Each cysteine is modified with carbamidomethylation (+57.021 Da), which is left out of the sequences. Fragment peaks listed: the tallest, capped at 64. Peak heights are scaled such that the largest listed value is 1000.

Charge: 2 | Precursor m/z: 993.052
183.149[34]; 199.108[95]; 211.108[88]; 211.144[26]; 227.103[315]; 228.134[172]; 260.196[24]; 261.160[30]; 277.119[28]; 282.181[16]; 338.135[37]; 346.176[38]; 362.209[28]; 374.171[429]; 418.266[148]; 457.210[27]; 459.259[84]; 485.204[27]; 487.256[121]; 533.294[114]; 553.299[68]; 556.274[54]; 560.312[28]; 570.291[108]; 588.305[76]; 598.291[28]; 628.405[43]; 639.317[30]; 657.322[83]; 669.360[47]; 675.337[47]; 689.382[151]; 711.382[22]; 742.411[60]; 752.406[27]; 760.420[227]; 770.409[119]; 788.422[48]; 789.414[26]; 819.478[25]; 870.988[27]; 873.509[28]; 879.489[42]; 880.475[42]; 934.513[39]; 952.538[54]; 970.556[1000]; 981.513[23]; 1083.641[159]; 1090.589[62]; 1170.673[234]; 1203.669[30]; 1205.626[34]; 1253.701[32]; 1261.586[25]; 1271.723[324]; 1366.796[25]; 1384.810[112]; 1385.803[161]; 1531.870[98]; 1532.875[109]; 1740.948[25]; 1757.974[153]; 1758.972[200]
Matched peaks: 260.196 y(2) | 418.266 y(4) | 533.294 y(5) | 689.382 y(7) | 760.420 y(8) | 873.509 y(9) | 970.556 y(10) | 1083.641 y(11) | 1170.673 y(12) | 1271.723 y(13) | 1384.810 y(14) | 1531.870 y(15) | 1757.974 y(17) | 879.489 y(17)(2+) | 228.134 b(2) | 742.411 y(8)-H2O | 952.538 y(10)-H2O | 1253.701 y(13)-H2O | 1366.796 y(14)-H2O | 1740.948 y(17)-NH3 | 934.513 y(18)-H2O(2+) | 211.108 b(2)-NH3 | 183.149 internal LP-CO | 199.108 internal PE-CO | 211.144 internal LP | 227.103 internal PE | 261.160 internal FL | 277.119 internal EF | 282.181 internal PIA | 362.209 internal FLT | 374.171 internal PEF | 487.256 internal PEFL | 553.299 internal PIAGVD | 588.305 internal PEFLT | 675.337 internal PEFLTS | 1385.803 y(14) isotope | 1532.875 y(15) isotope | 1758.972 y(17) isotope
Top hit: VQPEFLTSLPIAGVDGTLK (99%)
PTMs: none; Formula: C91H149N21O28; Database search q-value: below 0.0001; Measured neutral mass: 1984.089 Da; Residues whose order the peaks leave open: V1-Q2, P3-E4, G13-V14, G16-T17, L18-K19

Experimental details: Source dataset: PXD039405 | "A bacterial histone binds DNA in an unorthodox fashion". Sample details: organism: Bdellovibrio bacteriovorus; material: cells; extract: whole cell extract; method: Q Exactive, HCD, 120 min gradient. The enzyme used for digestion was trypsin. Ions fragmented via HCD.